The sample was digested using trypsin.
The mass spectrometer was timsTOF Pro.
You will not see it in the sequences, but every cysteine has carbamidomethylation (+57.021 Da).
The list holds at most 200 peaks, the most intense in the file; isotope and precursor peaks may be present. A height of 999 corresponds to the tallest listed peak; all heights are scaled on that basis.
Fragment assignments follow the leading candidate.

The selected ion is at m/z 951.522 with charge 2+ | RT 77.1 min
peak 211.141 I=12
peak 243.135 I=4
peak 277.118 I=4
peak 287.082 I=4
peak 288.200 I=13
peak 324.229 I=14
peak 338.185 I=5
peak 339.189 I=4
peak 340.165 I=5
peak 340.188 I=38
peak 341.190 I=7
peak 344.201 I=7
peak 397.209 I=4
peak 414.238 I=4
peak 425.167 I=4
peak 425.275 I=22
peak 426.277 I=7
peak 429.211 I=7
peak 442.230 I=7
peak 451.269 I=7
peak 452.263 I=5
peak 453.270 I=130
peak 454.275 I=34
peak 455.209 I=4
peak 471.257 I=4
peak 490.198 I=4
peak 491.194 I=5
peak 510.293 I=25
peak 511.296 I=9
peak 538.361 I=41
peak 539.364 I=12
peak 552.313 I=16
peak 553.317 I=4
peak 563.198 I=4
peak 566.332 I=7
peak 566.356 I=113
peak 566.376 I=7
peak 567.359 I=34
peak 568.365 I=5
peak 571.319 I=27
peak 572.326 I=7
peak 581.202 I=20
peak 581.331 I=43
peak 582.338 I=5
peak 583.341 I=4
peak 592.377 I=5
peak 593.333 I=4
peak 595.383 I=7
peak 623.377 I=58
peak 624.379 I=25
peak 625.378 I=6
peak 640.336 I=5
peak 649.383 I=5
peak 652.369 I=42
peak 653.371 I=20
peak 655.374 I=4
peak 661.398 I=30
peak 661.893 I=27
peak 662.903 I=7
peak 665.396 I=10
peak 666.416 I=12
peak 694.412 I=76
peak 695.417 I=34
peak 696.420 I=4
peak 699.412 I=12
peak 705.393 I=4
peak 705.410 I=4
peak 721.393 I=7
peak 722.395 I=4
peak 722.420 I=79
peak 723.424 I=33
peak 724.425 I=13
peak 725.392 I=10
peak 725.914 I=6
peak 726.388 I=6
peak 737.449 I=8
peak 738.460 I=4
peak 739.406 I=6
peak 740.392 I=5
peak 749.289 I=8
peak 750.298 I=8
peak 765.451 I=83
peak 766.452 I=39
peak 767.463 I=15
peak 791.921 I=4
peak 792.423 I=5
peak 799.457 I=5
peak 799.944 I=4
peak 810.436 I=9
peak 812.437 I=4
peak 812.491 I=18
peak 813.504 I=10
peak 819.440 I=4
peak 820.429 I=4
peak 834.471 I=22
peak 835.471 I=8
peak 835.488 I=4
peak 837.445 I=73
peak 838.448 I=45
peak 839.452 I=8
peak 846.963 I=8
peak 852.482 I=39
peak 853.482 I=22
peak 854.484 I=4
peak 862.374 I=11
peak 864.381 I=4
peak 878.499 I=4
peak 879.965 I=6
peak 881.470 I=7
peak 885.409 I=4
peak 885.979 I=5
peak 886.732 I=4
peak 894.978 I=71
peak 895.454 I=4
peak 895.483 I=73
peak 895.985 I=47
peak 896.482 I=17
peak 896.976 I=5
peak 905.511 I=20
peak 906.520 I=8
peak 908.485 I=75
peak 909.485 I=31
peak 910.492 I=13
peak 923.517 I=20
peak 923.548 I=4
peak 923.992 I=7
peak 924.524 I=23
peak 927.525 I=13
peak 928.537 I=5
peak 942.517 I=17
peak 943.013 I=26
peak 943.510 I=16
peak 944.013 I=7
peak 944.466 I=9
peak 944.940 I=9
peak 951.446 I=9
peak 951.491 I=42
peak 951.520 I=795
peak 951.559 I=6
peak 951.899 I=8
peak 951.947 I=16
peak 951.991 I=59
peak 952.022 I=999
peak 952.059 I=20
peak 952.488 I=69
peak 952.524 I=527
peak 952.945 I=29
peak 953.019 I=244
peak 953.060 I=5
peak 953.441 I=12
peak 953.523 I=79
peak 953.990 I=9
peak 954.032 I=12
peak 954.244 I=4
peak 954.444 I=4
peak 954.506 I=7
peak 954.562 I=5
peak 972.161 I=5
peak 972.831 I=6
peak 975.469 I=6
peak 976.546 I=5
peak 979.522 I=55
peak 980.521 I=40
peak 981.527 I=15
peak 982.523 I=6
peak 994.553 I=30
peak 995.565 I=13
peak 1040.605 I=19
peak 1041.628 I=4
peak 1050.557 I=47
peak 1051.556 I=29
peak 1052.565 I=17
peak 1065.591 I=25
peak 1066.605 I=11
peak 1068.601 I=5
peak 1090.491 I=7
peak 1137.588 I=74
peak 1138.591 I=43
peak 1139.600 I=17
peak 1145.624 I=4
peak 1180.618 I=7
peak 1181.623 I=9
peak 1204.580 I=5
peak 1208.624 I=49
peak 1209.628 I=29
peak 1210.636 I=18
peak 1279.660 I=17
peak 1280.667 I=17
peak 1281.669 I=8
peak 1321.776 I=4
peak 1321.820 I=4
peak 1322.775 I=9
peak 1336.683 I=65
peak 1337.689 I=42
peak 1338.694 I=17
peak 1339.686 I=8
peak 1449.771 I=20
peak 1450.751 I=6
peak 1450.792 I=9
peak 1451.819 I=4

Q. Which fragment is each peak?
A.
211.14: b2
243.14: internal LE
324.23: b3
338.19: y2
340.19: internal PLE
341.19: internal PLE M+1
425.28: a4
426.28: a4 M+1
451.27: y3
453.27: b4
454.28: b4 M+1
510.29: internal PLEIG
511.30: internal PLEIG M+1
538.36: a5
539.36: a5 M+1
552.31: y4
553.32: y4 M+1
566.36: b5
567.36: b5 M+1
568.37: b5 M+2
581.33: internal PLEIGA
582.34: internal PLEIGA M+1
583.34: internal PLEIGA M+2
595.38: a6
623.38: b6
624.38: b6 M+1
625.38: b6 M+2
640.34: y13^2+
665.40: y5
666.42: a7
694.41: b7
695.42: b7 M+1
696.42: b7 M+2
705.39: y6-NH3
722.42: y6
723.42: y6 M+1
724.43: y6 M+2
725.39: y15^2+
765.45: b8
766.45: b8 M+1
819.44: y7-H2O
834.47: b9-H2O
835.47: b9-H2O M+1
837.45: y7
838.45: y7 M+1
839.45: y7 M+2
852.48: b9
853.48: b9 M+1
854.48: b9 M+2
885.98: y18-H2O^2+
894.98: y18^2+
895.48: y18^2+ M+1
895.99: y18^2+ M+2
896.48: y18^2+ M+3
905.51: b10-H2O
906.52: b10-H2O M+1
908.49: y8
909.49: y8 M+1
910.49: y8 M+2
923.52: b10
924.52: b10 M+1
942.52: parent-H2O^2+
943.01: parent-NH3^2+
943.51: parent-NH3^2+ M+1
944.01: parent-NH3^2+ M+2
951.52: parent^2+
976.55: b11-H2O
979.52: y9
980.52: y9 M+1
981.53: y9 M+2
982.52: y9 M+3
994.55: b11
995.57: b11 M+1
1050.56: y10
1051.56: y10 M+1
1052.57: y10 M+2
1065.59: b12
1137.59: y11
1138.59: y11 M+1
1139.60: y11 M+2
1180.62: b13
1181.62: b13 M+1
1208.62: y12
1209.63: y12 M+1
1210.64: y12 M+2
1279.66: y13
1280.67: y13 M+1
1281.67: y13 M+2
1336.68: y14
1337.69: y14 M+1
1338.69: y14 M+2
1339.69: y14 M+3
1449.77: y15

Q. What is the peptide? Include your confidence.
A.
- IPLEIGAASAAAN[Deamidated]GLTLYR (prob. 0.99)

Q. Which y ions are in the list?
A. y2, y3, y4, y5, y6, y7, y8, y9, y10, y11, y12, y13, y14, y15 and y18.

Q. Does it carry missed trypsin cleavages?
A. The peptide contains none.

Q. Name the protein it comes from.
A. Vitellogenin domain-containing protein (EDS130_LOCUS8347, A0A813XL42, Adineta ricciae), residues 834 to 852; number of other genes with the same peptide: 2.

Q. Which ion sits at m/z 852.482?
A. The m/z 852.482 peak is b9, meaning the first 9 residues (IPLEIGAAS), charge 1+.